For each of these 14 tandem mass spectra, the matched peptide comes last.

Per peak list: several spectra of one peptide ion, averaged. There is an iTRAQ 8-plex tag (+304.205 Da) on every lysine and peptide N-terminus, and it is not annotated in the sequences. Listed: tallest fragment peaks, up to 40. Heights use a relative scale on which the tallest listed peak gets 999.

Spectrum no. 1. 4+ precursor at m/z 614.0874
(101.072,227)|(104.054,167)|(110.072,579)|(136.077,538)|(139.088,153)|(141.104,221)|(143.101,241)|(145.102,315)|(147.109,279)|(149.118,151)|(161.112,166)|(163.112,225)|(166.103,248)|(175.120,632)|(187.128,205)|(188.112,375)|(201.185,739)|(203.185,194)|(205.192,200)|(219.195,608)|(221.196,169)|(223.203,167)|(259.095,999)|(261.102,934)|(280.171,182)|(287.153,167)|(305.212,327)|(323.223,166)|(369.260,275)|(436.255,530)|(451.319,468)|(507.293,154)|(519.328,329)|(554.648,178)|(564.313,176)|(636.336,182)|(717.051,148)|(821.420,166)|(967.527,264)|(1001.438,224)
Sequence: MQIDSKPEELDRLDR
How sure: good
Residues the ladder does not order: I3-D4, S5-D11, R12-D14
Peak assignments:
ion	m/z
y1	175.12
y4++	280.17
y11+++	554.65
b1	436.26
b2	564.31
imm(Q)	101.07
imm(M)	104.05
cleaved tag	305.21

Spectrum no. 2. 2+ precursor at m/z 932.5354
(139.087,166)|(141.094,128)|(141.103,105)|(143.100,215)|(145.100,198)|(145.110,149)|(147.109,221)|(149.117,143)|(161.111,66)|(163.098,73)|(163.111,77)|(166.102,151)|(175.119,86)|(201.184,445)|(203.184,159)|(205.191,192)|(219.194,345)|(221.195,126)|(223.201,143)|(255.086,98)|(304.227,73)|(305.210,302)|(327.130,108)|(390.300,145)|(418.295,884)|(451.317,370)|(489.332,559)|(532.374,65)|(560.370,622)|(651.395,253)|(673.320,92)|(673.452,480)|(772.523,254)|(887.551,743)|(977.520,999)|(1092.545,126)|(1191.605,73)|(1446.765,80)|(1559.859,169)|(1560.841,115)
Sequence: LAALVDPGGDAEK
How sure: firm
Residues the ladder does not order: P7-D10, A11-E12
Peak assignments:
ion	m/z
y1	451.32
y3	651.40
y7	977.52
y8	1092.55
y9	1191.61
y12	1446.77
b1	418.30
b2	489.33
b3	560.37
b4	673.45
b5	772.52
b6	887.55
a1	390.30
a3	532.37
int. DPGG	327.13
cleaved tag	305.21

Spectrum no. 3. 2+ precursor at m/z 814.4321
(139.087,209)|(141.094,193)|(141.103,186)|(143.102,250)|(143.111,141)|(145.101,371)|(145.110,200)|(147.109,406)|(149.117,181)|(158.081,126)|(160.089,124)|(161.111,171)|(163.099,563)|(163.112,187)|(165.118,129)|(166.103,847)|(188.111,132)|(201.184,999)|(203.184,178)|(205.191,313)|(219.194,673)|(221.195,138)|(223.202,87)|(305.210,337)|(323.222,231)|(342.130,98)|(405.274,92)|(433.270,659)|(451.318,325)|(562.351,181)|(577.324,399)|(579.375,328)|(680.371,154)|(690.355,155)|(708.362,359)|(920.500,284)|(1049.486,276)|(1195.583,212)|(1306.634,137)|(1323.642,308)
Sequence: QGSMPEDQK
How sure: firm
Residues the ladder does not order: G2-S3, P5-D7
Peak assignments:
ion	m/z
y1	451.32
y2	579.38
y5	920.50
y8	1195.58
b1	433.27
b3	577.32
b4	708.36
b7	1049.49
y2-NH3	562.35
b4-H2O	690.36
a1	405.27
a4	680.37
int. PED	342.13
cleaved tag	305.21

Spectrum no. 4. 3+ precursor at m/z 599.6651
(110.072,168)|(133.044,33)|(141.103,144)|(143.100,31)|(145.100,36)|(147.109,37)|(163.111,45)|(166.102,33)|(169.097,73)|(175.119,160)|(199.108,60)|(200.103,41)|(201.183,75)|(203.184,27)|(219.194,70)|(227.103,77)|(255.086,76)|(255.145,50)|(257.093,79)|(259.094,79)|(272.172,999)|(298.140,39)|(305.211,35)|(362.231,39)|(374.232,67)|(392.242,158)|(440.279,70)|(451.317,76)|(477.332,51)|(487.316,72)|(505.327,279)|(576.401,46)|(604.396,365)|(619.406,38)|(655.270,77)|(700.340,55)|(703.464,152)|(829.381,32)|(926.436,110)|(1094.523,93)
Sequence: SIVVPAPEAQNDPR
How sure: firm
Residues the ladder does not order: P5-A6, A9-D12
Peak assignments:
ion	m/z
y1	175.12
y2	272.17
y6	700.34
y7	829.38
y8	926.44
y10	1094.52
b1	392.24
b2	505.33
b3	604.40
b4	703.46
y2-NH3	255.15
b2-H2O	487.32
a2	477.33
a3	576.40
int. PA-CO	141.10
int. PA	169.10
int. PE-CO	199.11
int. AQ	200.10
int. PE	227.10
int. APE	298.14
int. PEAQND	655.27
cleaved tag	305.21

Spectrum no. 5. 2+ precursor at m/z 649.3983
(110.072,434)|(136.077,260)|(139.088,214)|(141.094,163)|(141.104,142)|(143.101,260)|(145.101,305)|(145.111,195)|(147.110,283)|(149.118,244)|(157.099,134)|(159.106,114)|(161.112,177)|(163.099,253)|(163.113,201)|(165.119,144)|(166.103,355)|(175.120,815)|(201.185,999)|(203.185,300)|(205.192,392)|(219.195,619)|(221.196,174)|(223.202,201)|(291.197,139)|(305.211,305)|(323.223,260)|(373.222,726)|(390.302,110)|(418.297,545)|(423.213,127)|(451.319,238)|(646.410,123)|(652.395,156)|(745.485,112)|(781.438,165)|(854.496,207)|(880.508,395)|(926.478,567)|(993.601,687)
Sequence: LVEVIHQR
How sure: firm
Residues the ladder does not order: I5-Q7
Peak assignments:
ion	m/z
y1	175.12
y5	652.40
y6	781.44
y7	880.51
b1	418.30
b3	646.41
b4	745.49
y3-NH3	423.21
a1	390.30
imm(H)	110.07
cleaved tag	305.21

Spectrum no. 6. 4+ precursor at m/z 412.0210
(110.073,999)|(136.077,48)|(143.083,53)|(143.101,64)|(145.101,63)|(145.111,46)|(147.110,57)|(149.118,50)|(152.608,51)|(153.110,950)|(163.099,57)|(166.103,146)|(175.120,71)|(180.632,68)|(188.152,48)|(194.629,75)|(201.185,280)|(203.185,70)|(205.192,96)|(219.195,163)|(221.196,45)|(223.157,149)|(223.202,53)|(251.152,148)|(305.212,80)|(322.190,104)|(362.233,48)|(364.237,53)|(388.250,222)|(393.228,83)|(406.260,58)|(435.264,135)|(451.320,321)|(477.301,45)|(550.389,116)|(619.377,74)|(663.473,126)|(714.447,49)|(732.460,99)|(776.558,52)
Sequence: TAAALHILVK
How sure: firm
Residues the ladder does not order: none
Peak assignments:
ion	m/z
y1	451.32
y2	550.39
y3	663.47
y4	776.56
y5+++	305.21
b1	406.26
b2	477.30
b4	619.38
b5	732.46
b6++	435.26
b5-H2O	714.45
int. ALH	322.19
int. LHI	364.24
int. AALH	393.23
imm(H)	110.07

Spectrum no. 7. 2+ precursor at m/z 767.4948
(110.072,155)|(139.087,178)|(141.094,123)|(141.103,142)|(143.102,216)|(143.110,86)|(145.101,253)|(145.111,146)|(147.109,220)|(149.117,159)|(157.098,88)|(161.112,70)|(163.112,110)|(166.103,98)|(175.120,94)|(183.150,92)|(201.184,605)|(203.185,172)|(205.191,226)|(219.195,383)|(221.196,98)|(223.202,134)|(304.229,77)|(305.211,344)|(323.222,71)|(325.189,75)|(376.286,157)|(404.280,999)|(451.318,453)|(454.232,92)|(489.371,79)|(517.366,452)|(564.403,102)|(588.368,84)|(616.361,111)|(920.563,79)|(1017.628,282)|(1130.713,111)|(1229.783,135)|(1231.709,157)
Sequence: VLPLNELK
How sure: firm
Residues the ladder does not order: L4-E6
Peak assignments:
ion	m/z
y1	451.32
y2	564.40
y5	920.56
y6	1017.63
y7	1130.71
b1	404.28
b2	517.37
a1	376.29
a2	489.37
int. PLN	325.19
int. PLNE	454.23
cleaved tag	305.21

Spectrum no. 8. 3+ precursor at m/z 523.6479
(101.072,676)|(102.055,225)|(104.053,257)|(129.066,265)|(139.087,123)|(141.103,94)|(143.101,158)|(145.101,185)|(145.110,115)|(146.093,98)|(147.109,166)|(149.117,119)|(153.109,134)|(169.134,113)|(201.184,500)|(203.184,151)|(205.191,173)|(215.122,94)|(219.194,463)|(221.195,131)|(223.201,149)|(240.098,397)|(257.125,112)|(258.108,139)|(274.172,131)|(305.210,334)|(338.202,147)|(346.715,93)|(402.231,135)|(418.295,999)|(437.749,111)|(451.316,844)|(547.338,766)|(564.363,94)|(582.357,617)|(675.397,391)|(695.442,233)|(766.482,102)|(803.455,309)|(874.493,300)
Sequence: LEQQALMK
How sure: firm
Residues the ladder does not order: none
Peak assignments:
ion	m/z
y1	451.32
y2	582.36
y3	695.44
y4	766.48
b1	418.30
b2	547.34
b3	675.40
b4	803.46
b5	874.49
int. EQ-H2O	240.10
int. QQ	257.13
int. EQ	258.11
imm(Q)	101.07
imm(E)	102.06
imm(M)	104.05
cleaved tag	305.21

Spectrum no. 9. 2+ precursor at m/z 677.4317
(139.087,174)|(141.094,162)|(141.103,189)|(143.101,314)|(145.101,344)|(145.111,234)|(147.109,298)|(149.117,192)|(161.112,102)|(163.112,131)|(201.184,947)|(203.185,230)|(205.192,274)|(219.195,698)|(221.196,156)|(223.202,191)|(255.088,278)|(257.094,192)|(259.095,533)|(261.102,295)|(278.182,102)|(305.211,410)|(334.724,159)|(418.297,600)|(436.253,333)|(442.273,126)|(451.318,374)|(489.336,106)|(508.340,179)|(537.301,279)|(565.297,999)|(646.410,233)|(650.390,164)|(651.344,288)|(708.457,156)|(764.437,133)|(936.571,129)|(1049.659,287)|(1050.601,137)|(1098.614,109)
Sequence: LLDSLGK
How sure: good
Residues the ladder does not order: L2-D3, S4-L5
Peak assignments:
ion	m/z
y1	451.32
y2	508.34
y4	708.46
y6	936.57
b1	418.30
b3	646.41
cleaved tag	305.21

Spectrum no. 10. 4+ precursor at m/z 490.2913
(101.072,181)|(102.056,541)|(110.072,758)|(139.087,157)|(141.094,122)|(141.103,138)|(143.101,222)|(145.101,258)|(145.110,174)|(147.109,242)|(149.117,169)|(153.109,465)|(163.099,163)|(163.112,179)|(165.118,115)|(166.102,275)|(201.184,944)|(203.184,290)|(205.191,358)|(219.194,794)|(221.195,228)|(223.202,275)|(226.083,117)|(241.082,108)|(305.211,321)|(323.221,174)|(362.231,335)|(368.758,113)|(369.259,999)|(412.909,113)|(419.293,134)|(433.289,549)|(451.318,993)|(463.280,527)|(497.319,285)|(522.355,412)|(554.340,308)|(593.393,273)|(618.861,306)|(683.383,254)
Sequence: KQQNEEAAK
How sure: firm
Residues the ladder does not order: none
Peak assignments:
ion	m/z
y1	451.32
y2	522.36
y3	593.39
b1++	369.26
b2++	433.29
b3++	497.32
b4++	554.34
b5++	618.86
b6++	683.38
imm(Q)	101.07
imm(E)	102.06
cleaved tag	305.21

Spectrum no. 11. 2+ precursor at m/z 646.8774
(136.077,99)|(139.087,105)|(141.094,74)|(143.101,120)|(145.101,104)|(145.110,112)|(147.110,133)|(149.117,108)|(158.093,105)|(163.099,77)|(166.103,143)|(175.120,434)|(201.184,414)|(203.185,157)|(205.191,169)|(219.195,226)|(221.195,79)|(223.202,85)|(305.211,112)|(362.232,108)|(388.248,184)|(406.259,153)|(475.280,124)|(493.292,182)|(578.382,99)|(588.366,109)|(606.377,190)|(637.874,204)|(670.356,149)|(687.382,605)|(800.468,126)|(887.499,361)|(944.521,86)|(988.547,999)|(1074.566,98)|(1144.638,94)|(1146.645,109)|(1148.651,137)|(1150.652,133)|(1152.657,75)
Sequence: TSLPGSTGLR
How sure: good
Residues the ladder does not order: P4-L9
Peak assignments:
ion	m/z
y1	175.12
y7	687.38
y8	800.47
y9	887.50
b1	406.26
b2	493.29
b3	606.38
y1-NH3	158.09
y7-NH3	670.36
b2-H2O	475.28
b3-H2O	588.37
a3	578.38
parent-H2O++	637.87
cleaved tag	305.21

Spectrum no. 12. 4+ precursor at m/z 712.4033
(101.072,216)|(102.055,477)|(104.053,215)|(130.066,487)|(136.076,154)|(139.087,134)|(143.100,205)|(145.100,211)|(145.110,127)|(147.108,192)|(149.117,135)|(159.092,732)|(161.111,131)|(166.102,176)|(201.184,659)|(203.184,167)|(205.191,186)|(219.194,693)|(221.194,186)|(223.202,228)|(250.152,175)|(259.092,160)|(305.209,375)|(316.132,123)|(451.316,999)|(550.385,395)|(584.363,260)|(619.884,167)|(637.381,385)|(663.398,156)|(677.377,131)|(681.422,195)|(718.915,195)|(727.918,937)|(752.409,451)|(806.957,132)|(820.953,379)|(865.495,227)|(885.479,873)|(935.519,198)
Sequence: KLTTDASEWEVLLDGEK
How sure: firm
Residues the ladder does not order: K1-D5, V11-L12, G15-E16
Peak assignments:
ion	m/z
y1	451.32
y3	637.38
y4	752.41
y5	865.50
b5++	584.36
b6++	619.88
b7++	663.40
b8++	727.92
b9++	820.95
b10++	885.48
b8-H2O++	718.92
int. EW	316.13
imm(E)	102.06
imm(W)	159.09
cleaved tag	305.21

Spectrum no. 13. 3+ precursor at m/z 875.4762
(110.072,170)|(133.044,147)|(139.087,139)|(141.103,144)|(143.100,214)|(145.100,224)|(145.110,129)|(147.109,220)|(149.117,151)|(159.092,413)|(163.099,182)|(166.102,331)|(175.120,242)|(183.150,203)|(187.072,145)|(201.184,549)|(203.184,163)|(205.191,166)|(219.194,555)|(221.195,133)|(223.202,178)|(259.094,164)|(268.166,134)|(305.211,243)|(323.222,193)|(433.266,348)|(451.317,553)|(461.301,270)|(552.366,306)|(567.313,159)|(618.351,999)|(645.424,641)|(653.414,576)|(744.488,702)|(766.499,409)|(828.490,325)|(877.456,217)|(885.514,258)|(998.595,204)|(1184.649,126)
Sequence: QGQPIGLGEASNDTWITTK
How sure: firm
Residues the ladder does not order: G2-Q3, P4-I5, G8-E9, A10-W15
Peak assignments:
ion	m/z
y1	451.32
y2	552.37
y3	653.41
y4	766.50
b1	433.27
b3	618.35
b5	828.49
b6	885.51
b7	998.60
b9	1184.65
int. GE	187.07
int. PIG	268.17
int. PIGLGE	567.31
imm(W)	159.09
cleaved tag	305.21

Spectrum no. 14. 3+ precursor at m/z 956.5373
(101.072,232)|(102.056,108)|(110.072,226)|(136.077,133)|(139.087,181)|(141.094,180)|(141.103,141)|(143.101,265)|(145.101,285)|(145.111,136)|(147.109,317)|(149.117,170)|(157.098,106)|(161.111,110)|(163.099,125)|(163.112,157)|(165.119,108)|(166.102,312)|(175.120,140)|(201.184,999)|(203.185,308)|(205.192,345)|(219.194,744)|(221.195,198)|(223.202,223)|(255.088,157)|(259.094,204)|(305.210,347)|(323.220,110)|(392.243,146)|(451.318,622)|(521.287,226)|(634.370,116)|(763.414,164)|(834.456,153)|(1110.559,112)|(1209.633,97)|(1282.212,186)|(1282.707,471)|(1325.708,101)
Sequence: SELEAFEVALENVRPTVEVK
How sure: good
Residues the ladder does not order: F6-E7, A9-V19
Peak assignments:
ion	m/z
y1	451.32
b1	392.24
b2	521.29
b3	634.37
b4	763.41
b5	834.46
b7	1110.56
b8	1209.63
imm(E)	102.06
cleaved tag	305.21

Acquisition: The sample was prepared from Escherichia coli. Peptide fragmentation: HCD.